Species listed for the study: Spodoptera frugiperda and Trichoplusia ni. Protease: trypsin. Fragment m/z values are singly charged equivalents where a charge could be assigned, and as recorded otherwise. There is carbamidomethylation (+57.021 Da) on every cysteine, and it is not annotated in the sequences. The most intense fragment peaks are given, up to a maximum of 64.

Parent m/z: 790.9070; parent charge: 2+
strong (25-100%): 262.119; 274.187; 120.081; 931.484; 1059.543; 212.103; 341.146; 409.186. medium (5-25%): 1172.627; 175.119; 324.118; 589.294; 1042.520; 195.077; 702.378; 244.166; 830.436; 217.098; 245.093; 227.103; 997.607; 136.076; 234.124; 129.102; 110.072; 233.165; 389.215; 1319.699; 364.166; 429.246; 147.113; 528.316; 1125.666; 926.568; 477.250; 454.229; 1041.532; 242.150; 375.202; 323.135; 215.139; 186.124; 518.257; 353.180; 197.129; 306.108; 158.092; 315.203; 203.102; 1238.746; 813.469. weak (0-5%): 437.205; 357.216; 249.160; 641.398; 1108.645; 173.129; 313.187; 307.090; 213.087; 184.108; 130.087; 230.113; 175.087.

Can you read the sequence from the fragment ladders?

The neutral mass is 1579.799 Da for the 2+ precursor at m/z 790.9070.

For the y series, read from the C-terminus and start from water plus a proton (19.018):
y1 175.119: +156.101 = R
y2 274.187: +99.068 = V
y3 389.215: +115.028 = D
y4 518.257: +129.042 = E
y5 589.294: +71.037 = A
y6 702.378: +113.084 = L/I
y7 830.436: +128.058 = Q
y8 931.484: +101.048 = T
y9 1059.543: +128.059 = Q
y10 1172.627: +113.084 = L/I
y11 1319.699: +147.072 = F
Mass difference, last y ion to MH+: 261.11 = possibly F + N (order not shown)

b series read N-terminus first; origin at a proton (1.007):
b2 262.119: +261.112 = possibly F + N (order not shown)
b3 409.186: +147.067 = F

What the steps support is [261.112]FLQTQLAEDVR; they leave the rest open. Read L as L or I.

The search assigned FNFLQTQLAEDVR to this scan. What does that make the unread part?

The gap of 261.112 is FN, calculated 261.111.
Whole peptide: calculated 1579.799 Da, measured 1579.799.

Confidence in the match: high, 99%
Fragment annotation: b2 262.119; y2 274.187; Imm-F 120.081; y8 931.484; y9 1059.543; internal QT-H2O 212.103; b3 409.186; y10 1172.627; y1 175.119; y5 589.294; y9-NH3 1042.520; y6 702.378; y7 830.436; b2-NH3 245.093; a2 234.124; y3 389.215; y11 1319.699; y9-H2O 1041.532; internal LQ 242.150; internal NFL 375.202; y4 518.257; y1-NH3 158.092; internal QLA 313.187; internal QT 230.113